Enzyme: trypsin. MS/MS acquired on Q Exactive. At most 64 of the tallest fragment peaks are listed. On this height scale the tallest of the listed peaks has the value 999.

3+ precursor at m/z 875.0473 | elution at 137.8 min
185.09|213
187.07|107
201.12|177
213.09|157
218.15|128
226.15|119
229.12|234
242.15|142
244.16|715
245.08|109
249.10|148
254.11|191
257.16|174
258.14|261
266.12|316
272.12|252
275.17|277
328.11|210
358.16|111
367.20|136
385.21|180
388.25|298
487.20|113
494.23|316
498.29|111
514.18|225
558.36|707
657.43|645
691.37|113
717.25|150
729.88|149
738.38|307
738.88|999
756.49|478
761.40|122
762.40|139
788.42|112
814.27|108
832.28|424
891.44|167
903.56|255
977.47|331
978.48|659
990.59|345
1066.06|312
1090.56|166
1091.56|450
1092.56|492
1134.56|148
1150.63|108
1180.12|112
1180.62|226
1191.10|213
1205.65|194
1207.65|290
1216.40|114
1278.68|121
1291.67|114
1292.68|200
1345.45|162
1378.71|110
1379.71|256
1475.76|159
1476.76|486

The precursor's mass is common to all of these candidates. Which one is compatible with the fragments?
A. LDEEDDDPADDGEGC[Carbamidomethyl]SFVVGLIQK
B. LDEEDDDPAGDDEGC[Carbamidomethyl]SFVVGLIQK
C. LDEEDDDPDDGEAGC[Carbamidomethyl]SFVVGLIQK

C, LDEEDDDPDDGEAGC[Carbamidomethyl]SFVVGLIQK.

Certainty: confident
Interpreted peaks: 201.12 = a2, 229.12 = b2, 257.16 = y2-H2O, 258.14 = y2-NH3, 275.17 = y2, 328.11 = internal-DDP, 358.16 = b3, 388.25 = y3, 487.20 = b4, 514.18 = internal-PDDGE, 558.36 = y5, 657.43 = y6, 717.25 = b6, 756.49 = y7, 814.27 = b7-H2O, 832.28 = b7, 903.56 = y8, 990.59 = y9, 1150.63 = y10, 1207.65 = y11, 1216.40 = b11, 1278.68 = y12, 1345.45 = b12